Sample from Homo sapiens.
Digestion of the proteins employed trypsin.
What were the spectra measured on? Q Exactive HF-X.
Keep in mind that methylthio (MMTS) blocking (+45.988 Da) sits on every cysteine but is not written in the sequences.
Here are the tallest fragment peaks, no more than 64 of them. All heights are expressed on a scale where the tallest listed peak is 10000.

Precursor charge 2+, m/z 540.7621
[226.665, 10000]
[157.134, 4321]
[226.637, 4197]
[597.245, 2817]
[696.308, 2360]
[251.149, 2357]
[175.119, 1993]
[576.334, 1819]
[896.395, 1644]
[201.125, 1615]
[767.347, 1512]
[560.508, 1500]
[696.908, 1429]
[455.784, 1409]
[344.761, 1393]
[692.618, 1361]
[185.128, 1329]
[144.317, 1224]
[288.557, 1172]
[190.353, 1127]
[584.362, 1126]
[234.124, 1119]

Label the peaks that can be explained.
* 157.134 = a2
* 175.119 = y1
* 185.128 = b2
* 597.245 = y5
* 696.308 = y6
* 767.347 = y7
* 896.395 = y8

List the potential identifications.
ALEAVSSCVR
Probability correct: 0.99

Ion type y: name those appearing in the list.
y1, y5, y6, y7 and y8.

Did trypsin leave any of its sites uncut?
No site was missed.

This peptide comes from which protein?
Methionine--tRNA ligase, mitochondrial (MARS2, Q96GW9), residues 472 to 481.

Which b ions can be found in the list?
b2.